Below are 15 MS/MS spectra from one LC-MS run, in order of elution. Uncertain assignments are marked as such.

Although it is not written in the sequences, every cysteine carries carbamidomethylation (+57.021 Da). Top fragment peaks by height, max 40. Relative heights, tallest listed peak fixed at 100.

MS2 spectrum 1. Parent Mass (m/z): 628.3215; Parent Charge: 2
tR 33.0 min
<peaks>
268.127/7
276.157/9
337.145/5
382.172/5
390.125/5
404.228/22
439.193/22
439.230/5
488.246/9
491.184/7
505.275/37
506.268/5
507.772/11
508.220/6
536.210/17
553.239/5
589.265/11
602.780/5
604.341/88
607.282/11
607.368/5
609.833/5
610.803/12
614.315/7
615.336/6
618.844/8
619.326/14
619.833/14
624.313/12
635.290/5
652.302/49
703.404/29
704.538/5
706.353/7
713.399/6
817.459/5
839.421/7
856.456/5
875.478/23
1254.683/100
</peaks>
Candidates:
1. IN[Ammonia-loss]GNGNVVTQTR | 50%
2. INGN[Ammonia-loss]GNVVTQTR | 20%
3. something else | 30%
Positional isomers that this scan does not fully resolve.
Ions assigned (first sequence): 404.228 y3 | 505.275 y4 | 604.341 y5 | 703.404 y6 | 817.459 y7 | 268.127 b3 | 382.172 b4 | 439.193 b5 | 553.239 b6 | 652.302 b7 | 488.246 y4-NH3 | 856.456 y8-H2O | 536.210 b6-NH3 | 635.290 b7-NH3 | 624.313 a7 | 619.326 parent-H2O(2+) | 619.833 parent-H2O(2+)+i

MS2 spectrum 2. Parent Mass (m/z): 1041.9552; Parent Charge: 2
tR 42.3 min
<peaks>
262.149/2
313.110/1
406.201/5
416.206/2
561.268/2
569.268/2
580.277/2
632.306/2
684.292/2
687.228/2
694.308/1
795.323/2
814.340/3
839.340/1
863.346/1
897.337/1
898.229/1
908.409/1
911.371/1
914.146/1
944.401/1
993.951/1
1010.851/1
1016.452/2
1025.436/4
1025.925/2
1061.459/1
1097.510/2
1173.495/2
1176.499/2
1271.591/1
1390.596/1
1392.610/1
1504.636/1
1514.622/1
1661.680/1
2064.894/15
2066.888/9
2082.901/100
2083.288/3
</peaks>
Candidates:
1. LNTSYNNTNTFQ[Deamidated]DYGSSR | 70%
2. LNTSYNNTN[Deamidated]TFQDYGSSR | 10%
3. something else | 20%
Positional isomers that this scan does not fully resolve.
Ions assigned (first sequence): 262.149 y2 | 406.201 y4 | 569.268 y5 | 684.292 y6 | 1061.459 y9 | 1390.596 y12 | 1504.636 y13 | 416.206 b4 | 908.409 b8 | 1514.622 b13 | 795.323 y7-H2O | 561.268 b5-H2O | 2082.901 parent

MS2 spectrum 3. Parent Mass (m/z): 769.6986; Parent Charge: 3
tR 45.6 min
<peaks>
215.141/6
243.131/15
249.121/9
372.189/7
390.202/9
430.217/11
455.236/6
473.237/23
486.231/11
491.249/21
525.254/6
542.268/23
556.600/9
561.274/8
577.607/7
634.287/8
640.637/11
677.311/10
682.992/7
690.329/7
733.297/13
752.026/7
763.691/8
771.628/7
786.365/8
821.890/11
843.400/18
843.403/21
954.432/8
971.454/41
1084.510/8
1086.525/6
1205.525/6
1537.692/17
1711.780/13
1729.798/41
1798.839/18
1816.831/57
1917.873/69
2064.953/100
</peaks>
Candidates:
1. ELFTSSSEENVIQGSQEGHTK | 90%
Calculated mass: 2306.0662 Da
Precursor mass error: +3.3 ppm
Matched intensity: 72%
From protein: Ring-1,2-phenylacetyl-CoA epoxidase subunit PaaE (SAMN05444388_101898, A0A1M5HKE0)
Ions assigned: 786.365 y7 | 843.400 y8 | 971.454 y9 | 486.231 y9(2+) | 821.890 y15(2+) | 1729.798 y16 | 1816.831 y17 | 1917.873 y18 | 2064.953 y19 | 243.131 b2 | 390.202 b3 | 491.249 b4 | 954.432 y9-NH3 | 1711.780 y16-H2O | 1798.839 y17-H2O | 372.189 b3-H2O | 473.237 b4-H2O | 1205.525 b11-H2O | 215.141 a2 | 763.691 parent-H2O(3+) | 249.121 internal-FT

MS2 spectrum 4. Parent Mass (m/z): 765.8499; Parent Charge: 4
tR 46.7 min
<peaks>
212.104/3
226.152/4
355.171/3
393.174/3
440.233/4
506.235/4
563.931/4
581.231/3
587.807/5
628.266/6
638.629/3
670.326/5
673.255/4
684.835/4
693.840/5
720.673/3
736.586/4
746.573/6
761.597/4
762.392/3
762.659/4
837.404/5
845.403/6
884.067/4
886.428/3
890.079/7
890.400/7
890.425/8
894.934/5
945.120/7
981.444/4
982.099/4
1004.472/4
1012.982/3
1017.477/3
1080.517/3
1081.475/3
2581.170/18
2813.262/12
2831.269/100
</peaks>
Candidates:
1. TQYSEEYHSFVN[Deamidated]GQNTTQGGTHLAAYR | 65%
2. TQYSEEYHSFVNGQN[Deamidated]TTQGGTHLAAYR | 10%
3. TQYSEEYHSFVNGQ[Deamidated]NTTQGGTHLAAYR | 10%
4. something else | 15%
Positional isomers that this scan does not fully resolve.
Ions assigned (first sequence): 587.807 y11(2+) | 845.403 y16(2+) | 563.931 y16(3+) | 894.934 y17(2+) | 1080.517 y20(2+) | 720.673 y20(3+) | 890.079 y24(3+) | 2831.269 y25 | 393.174 b3 | 2581.170 b23 | 886.428 y17-NH3(2+) | 2813.262 y25-H2O | 212.104 b2-H2O | 761.597 parent-NH3(4+)

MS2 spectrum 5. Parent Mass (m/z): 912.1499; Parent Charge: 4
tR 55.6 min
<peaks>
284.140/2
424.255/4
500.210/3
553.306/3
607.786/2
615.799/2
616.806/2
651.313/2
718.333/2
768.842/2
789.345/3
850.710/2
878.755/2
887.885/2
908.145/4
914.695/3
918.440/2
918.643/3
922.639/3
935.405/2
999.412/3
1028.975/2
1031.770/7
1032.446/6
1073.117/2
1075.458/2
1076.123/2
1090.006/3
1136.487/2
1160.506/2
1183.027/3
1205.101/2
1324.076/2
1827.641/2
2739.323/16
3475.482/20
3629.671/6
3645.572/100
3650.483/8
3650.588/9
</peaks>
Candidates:
1. VAGPVENN[Deamidated]GCPWPDTDKDGVFDKDDACPDTAGPK | 50%
2. VAGPVEN[Deamidated]NGCPWPDTDKDGVFDKDDACPDTAGPK | 10%
3. something else | 40%
Positional isomers that this scan does not fully resolve.
Ions assigned (first sequence): 768.842 y14(2+) | 850.710 y23(3+) | 1324.076 y24(2+) | 1031.770 y28(3+) | 3475.482 y32 | 424.255 b5 | 553.306 b6 | 999.412 b10 | 3645.572 parent

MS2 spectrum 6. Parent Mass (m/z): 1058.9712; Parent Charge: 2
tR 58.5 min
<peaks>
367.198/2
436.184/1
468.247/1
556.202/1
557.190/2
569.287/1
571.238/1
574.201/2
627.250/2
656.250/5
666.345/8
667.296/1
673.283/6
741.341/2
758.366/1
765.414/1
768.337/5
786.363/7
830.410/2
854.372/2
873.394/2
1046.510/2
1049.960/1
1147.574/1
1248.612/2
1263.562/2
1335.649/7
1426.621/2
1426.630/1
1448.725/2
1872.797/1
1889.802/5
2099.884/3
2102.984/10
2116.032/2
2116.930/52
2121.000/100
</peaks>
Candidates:
1. NIN[Deamidated]GQYYNTSMNTTFGYK | 75%
2. NINGQ[Deamidated]YYNTSMNTTFGYK | 10%
3. something else | 15%
Positional isomers that this scan does not fully resolve.
From protein: Iron complex outermembrane recepter protein (SAMN05444388_10372, A0A1M5KGD8)
Ions assigned (first sequence): 367.198 y3 | 830.410 y7 | 1263.562 y11 | 1426.630 y12 | 1889.802 y16 | 854.372 b7 | 1872.797 y16-NH3 | 673.283 b6-H2O | 1049.960 parent-H2O(2+) | 2116.930 parent

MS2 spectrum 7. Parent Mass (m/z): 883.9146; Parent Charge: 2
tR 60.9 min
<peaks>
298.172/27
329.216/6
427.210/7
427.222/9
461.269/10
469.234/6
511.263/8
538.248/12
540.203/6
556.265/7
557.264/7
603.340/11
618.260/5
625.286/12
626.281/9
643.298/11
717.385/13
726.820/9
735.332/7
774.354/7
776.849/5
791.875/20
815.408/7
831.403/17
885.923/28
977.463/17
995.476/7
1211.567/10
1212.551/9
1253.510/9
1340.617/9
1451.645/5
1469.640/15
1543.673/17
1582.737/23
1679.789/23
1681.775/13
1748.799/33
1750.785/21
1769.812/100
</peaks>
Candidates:
1. SPIEESFYD[Dehydrated]NAANLSK | 75%
2. SPIEES[Dehydrated]FYDNAANLSK | 10%
3. something else | 15%
Positional isomers that this scan does not fully resolve.
From protein: Outer membrane receptor proteins, mostly Fe transport (SAMN05444388_101690, A0A1M5H4G5)
Ions assigned (first sequence): 461.269 y4 | 603.340 y6 | 717.385 y7 | 977.463 y9 | 1211.567 y11 | 1340.617 y12 | 1469.640 y13 | 735.332 y13(2+) | 1582.737 y14 | 791.875 y14(2+) | 1679.789 y15 | 298.172 b3 | 427.222 b4 | 556.265 b5 | 643.298 b6 | 329.216 y3-H2O | 1451.645 y13-H2O | 726.820 y13-NH3(2+) | 831.403 y15-H2O(2+) | 538.248 b5-H2O | 625.286 b6-H2O

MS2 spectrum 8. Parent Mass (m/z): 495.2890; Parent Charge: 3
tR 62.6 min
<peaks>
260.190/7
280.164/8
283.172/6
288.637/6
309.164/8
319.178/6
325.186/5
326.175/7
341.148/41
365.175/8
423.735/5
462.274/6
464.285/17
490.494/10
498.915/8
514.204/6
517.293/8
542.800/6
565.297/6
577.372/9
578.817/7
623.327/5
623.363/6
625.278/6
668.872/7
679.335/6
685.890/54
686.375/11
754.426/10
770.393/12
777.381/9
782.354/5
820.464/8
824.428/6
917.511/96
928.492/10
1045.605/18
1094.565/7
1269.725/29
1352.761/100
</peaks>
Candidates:
1. IET[Dehydrated]LKPNEIGFLK | 65%
2. IE[Dehydrated]TLKPNEIGFLK | 25%
Positional isomers that this scan does not fully resolve.
From protein: Peptidase family M1 (SAMN05444388_101750, A0A1M5H924)
Ions assigned (first sequence): 464.285 y4 | 577.372 y5 | 820.464 y7 | 917.511 y8 | 1045.605 y9 | 685.890 y12(2+) | 326.175 b3 | 1352.761 y12-H2O | 341.148 internal-PNE

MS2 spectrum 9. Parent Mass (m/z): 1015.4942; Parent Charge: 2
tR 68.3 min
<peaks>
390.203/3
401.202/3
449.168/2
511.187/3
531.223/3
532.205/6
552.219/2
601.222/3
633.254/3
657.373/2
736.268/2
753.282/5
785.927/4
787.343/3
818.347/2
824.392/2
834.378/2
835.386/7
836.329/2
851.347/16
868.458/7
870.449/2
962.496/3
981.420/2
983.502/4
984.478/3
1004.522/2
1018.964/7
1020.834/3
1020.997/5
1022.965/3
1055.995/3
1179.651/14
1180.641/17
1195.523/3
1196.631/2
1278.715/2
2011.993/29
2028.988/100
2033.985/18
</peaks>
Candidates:
1. M[Oxidation]AQ[Deamidated]TTSDVPITPAGVYSFK | 55%
2. something else | 45%
Ions assigned: 868.458 y8 | 1179.651 y11 | 1278.715 y12 | 449.168 b4 | 851.347 b8 | 532.205 b5-H2O | 983.502 parent-CH4SO(2+)

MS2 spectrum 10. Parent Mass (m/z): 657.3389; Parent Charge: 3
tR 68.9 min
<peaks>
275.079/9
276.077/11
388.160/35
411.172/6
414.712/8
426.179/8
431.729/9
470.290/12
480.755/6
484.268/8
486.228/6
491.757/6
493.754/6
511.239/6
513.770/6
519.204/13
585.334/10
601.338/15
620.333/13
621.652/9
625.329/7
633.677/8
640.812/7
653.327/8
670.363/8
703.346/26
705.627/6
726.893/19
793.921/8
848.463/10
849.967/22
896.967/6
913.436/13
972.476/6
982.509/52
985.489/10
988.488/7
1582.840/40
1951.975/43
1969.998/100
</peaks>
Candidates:
1. CNLMLDKIPT[Dehydrated]VPMAQEK | 40%
2. something else | 60%
Ions assigned: 703.346 y6 | 982.509 y9 | 491.757 y9(2+) | 1582.840 y14 | 848.463 y15(2+) | 275.079 b2 | 388.160 b3 | 519.204 b4 | 988.488 b8 | 896.967 y16-NH3(2+) | 625.329 b11-H2O(2+) | 1969.998 parent

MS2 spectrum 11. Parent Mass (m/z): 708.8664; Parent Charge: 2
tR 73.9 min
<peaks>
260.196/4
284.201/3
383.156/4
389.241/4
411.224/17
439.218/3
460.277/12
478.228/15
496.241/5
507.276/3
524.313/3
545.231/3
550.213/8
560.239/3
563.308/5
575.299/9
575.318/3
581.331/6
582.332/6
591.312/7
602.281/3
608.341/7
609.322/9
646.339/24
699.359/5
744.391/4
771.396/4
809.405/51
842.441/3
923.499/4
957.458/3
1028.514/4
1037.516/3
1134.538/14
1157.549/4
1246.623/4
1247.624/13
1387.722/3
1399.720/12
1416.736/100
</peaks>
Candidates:
1. GLLND[Dehydrated]IYADAEIK | 30%
2. something else | 70%
Ions assigned: 260.196 y2 | 389.241 y3 | 460.277 y4 | 575.299 y5 | 646.339 y6 | 809.405 y7 | 1246.623 y11 | 284.201 b3 | 608.341 b6 | 771.396 b7 | 842.441 b8 | 957.458 b9 | 1028.514 b10 | 1157.549 b11 | 478.228 b5-NH3 | 591.312 b6-NH3 | 1416.736 parent

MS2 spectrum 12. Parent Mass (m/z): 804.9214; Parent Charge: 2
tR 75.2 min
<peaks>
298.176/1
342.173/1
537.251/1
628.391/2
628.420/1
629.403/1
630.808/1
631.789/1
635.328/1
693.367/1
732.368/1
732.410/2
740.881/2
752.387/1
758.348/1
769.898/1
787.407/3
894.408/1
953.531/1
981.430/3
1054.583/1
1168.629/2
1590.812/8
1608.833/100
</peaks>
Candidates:
1. AGPNTNTTHSPSILAK | 90%
Calculated mass: 1607.8267 Da
Precursor mass error: +0.9 ppm
Matched intensity: 12%
From protein: Porin (Fjoh_1779, A5FJ03)
Ions assigned: 628.391 y6 | 953.531 y9 | 1054.583 y10 | 1168.629 y11 | 635.328 y12(2+) | 740.881 y14(2+) | 894.408 b9 | 981.430 b10 | 732.368 y14-NH3(2+) | 537.251 b6-H2O | 630.808 b13-H2O(2+)

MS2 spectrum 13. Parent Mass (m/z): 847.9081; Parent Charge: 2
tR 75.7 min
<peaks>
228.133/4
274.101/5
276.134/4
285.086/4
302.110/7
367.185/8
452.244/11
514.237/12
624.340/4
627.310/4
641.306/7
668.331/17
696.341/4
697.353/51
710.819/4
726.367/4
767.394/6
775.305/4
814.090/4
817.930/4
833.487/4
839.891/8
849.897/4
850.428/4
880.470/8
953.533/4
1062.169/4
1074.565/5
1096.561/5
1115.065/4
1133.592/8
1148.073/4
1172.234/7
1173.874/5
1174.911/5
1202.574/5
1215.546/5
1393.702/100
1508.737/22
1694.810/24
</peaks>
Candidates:
1. WDPYN[Ammonia-loss]GVIVSEFTGK | 70%
2. something else | 30%
Ions assigned: 452.244 y4 | 668.331 y6 | 767.394 y7 | 880.470 y8 | 1133.592 y11 | 1393.702 y13 | 697.353 y13(2+) | 1508.737 y14 | 302.110 b2 | 1694.810 parent

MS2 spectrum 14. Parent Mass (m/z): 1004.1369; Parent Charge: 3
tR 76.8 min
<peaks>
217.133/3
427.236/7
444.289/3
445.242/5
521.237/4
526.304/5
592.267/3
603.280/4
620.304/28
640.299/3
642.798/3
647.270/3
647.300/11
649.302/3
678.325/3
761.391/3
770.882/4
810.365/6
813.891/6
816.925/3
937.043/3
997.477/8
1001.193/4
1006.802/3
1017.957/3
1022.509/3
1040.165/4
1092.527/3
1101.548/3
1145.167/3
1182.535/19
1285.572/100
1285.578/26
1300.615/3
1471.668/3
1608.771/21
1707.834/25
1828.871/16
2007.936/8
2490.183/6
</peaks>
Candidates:
1. GTYAQVGNDIYPFISVPTNYYPN[Deamidated]GSGSK | 85%
2. something else | 15%
Calculated mass: 3009.4032 Da
Precursor mass error: -4.8 ppm
Matched intensity: 67%
From protein: TonB-linked outer membrane protein, SusC/RagA family (SAMN05444388_10228, A0A1M5IBV6)
Ions assigned: 647.300 y7 | 810.365 y8 | 1285.572 y12 | 1471.668 y14 | 1828.871 y17 | 2490.183 y23 | 521.237 b5 | 620.304 b6 | 1182.535 b11 | 1300.615 y24-H2O(2+) | 603.280 b6-NH3 | 1608.771 b15-H2O | 1707.834 b16-H2O | 445.242 internal-PFIS

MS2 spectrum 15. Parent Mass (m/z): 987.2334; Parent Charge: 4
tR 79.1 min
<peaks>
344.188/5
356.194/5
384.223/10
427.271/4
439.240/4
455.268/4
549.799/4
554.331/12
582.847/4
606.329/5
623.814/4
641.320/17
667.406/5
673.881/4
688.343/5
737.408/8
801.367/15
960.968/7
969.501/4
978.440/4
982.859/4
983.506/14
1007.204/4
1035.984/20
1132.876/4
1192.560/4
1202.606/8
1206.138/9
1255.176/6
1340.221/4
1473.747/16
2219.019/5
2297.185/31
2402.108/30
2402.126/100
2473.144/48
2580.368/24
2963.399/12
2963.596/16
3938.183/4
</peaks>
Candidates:
1. GAPQTSVTQILN[Deamidated]YVAPSFTSNATSTADATDHVDPAQLR | 50%
2. something else | 50%
Ions assigned: 1035.984 y20(2+) | 2402.126 y23 | 801.367 y23(3+) | 2473.144 y24 | 2963.399 y28 | 641.320 b7 | 983.506 b10 | 1473.747 b14 | 1192.560 y23-H2O(2+)

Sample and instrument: organism=Flavobacterium johnsoniae. Conditions of this sample: medium: CYE medium. For digestion, trypsin was used. MS/MS acquired on timsTOF Pro.